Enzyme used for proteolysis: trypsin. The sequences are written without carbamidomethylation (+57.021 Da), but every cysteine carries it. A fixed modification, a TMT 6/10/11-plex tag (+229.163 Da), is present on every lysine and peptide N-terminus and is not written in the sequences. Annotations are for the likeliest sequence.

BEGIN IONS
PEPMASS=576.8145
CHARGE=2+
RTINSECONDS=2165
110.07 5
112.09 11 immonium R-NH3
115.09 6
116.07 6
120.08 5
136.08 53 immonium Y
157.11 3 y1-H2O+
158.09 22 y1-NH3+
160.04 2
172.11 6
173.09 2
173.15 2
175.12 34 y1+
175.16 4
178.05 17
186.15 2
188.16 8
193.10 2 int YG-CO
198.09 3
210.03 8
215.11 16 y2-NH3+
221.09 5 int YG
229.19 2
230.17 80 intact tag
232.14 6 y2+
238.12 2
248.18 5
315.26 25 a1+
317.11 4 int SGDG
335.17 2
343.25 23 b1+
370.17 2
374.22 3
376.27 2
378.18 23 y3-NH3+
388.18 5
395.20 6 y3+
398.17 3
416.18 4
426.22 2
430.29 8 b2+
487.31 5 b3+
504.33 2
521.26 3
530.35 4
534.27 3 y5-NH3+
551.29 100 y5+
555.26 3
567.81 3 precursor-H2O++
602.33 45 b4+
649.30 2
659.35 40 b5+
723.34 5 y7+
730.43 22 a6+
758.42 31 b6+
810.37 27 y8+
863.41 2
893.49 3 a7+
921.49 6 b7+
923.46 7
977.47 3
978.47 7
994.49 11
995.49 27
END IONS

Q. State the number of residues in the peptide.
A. The peptide is 9 residues long.

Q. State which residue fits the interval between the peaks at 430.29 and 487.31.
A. The residue matching the gap of 57.02 is glycine (G), residue mass 57.02.

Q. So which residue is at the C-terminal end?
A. R, arginine.

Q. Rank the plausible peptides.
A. ISGDGVYGR, 99%

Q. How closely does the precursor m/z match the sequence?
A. Theory gives m/z 576.8142; the error is then +0.6 ppm.

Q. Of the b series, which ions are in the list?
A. b1, b2, b3, b4, b5, b6 and b7.

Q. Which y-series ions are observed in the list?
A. y1, y2, y3, y5, y7 and y8.

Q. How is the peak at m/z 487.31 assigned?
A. m/z 487.31, ion b3+, the first 3 residues (ISG), charge 1+.